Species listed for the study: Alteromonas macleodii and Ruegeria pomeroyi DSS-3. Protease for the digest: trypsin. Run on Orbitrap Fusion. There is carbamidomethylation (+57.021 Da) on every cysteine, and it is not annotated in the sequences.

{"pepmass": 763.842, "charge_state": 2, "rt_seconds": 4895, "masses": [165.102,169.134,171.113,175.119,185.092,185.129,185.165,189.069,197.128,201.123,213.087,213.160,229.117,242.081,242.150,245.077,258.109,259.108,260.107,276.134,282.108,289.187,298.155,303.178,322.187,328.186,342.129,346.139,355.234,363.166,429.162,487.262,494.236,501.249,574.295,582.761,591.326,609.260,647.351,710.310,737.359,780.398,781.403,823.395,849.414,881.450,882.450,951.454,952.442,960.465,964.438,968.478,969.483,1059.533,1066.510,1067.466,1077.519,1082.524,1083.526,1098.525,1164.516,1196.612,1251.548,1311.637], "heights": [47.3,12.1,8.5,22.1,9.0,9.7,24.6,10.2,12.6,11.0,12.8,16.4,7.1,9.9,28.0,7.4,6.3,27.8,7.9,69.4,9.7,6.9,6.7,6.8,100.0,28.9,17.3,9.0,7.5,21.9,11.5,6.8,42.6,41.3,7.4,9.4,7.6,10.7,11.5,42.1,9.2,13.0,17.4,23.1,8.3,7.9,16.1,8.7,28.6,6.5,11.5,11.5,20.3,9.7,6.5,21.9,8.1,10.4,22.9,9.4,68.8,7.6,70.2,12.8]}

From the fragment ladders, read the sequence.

The precursor m/z of 763.842 at charge 2+ translates to a neutral mass of 1525.669 Da.

y series, C-terminal residue first, counted from water plus a proton (19.018):
y1 175.119: +156.101 = R
y2 322.187: +147.068 = F
y4 494.236: +172.049 = possibly D + G
y5 609.260: +115.024 = D
y6 710.310: +101.050 = T
y7 823.395: +113.085 = L/I
y8 952.442: +129.047 = E
y9 1067.466: +115.024 = D
y10 1164.516: +97.050 = P
y11 1251.548: +87.032 = S
The last y ion falls 275.13 short of MH+, which corresponds to possibly F + Q, or K + M(+15.99)

The b series goes from the N-terminus, and its starting value is a proton (1.007):
b2 276.134: +275.127 = possibly F + Q, or K + M(+15.99)
b3 363.166: +87.032 = S

Putting the steps together: [275.127]SPDELTD[172.049]FR. This is not a full sequence. Mass does not tell L from I, so L stands for either.

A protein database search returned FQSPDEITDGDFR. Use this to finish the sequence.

275.127 Da is FQ, whose residues add up to 275.127.
172.049 Da is GD, whose residues add up to 172.048.
Its calculated mass is 1525.669 Da, and the precursor gives 1525.669.

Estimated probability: 99%
Fragment annotation:
322.187 → y2
1251.548 → y11
276.134 → b2
1164.516 → y10
494.236 → y4
710.310 → y6
952.442 → y8
259.108 → b2-17
823.395 → y7
175.119 → y1
1067.466 → y9
363.166 → b3
342.129 → int PDE
213.087 → int PD
429.162 → int SPDE
609.260 → y5
582.761 → y10^2+
346.139 → b3-17
185.092 → int SP
245.077 → int DE